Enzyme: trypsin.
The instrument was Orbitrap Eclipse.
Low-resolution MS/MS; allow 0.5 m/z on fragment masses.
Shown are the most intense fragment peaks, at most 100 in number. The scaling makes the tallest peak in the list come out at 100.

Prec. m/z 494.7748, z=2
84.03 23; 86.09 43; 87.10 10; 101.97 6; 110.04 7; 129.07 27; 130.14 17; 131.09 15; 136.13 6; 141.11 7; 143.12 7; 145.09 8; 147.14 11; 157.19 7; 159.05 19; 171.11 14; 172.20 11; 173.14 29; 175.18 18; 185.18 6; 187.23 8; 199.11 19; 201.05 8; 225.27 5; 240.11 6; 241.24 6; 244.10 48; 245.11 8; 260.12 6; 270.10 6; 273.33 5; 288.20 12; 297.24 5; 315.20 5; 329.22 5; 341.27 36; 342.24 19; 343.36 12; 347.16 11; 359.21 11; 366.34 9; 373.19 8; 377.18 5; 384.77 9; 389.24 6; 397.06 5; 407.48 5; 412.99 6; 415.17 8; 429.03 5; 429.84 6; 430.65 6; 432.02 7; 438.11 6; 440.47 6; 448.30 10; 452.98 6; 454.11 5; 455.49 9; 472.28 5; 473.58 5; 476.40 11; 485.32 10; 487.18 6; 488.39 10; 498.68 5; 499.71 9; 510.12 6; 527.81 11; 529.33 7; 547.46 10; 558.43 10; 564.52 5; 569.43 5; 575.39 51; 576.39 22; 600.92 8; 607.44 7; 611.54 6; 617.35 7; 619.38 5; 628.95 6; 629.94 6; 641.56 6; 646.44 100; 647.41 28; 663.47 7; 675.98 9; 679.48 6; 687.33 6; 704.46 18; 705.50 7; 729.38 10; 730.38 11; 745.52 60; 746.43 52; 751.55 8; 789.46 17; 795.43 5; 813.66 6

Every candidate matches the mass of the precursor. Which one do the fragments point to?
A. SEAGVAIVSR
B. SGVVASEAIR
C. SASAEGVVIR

Select B (SGVVASEAIR). Matched b and y ions by option: 3 for A, 12 for B and 3 for C.

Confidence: 99%
Ions assigned:
646.44  y6
745.52  y7
575.39  y5
244.10  b3
86.09  imm(L/I)
341.27  y3-H2O
647.41  y6 13C
576.39  y5 13C
175.18  y1
288.20  y2 or y5++
359.21  y3
488.39  y4
145.09  b2
157.19  y1-H2O